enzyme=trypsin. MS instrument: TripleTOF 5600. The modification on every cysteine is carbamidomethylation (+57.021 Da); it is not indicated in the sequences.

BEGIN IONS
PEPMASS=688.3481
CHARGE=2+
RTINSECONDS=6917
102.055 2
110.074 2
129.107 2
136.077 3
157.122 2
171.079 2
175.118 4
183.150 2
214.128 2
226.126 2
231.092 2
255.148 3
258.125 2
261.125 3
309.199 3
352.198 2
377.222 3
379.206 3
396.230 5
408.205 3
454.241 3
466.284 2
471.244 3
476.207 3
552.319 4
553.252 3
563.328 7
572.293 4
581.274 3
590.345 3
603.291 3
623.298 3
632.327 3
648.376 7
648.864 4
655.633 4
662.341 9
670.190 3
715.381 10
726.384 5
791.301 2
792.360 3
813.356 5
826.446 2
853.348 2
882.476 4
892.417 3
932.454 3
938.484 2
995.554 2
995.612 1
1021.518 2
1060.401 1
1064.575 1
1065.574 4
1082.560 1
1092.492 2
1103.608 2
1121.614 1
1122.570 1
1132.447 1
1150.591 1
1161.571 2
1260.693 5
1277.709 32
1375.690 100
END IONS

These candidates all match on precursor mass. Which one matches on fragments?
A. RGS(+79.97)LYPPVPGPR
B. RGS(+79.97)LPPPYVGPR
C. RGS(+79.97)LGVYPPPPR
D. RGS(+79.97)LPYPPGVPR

RGS(+79.97)LGVYPPPPR, choice C. How many b and y ions match? 4 for A, 4 for B, 8 for C and 4 for D.

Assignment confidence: near certain, 99%
Annotated peaks: {"136.077": "Imm-Y", "175.118": "y1", "214.128": "b2", "255.148": "y2-NH3", "352.198": "y3-NH3", "396.230": "b4-H3PO4", "466.284": "y4", "476.207": "b4-H2O", "552.319": "b6-H3PO4", "563.328": "y5", "715.381": "b7-H3PO4", "726.384": "y6", "813.356": "b7", "882.476": "y8", "892.417": "b8-H2O", "995.554": "y9", "1064.575": "y10-H3PO4", "1103.608": "b11-H3PO4", "1121.614": "y11-H3PO4"}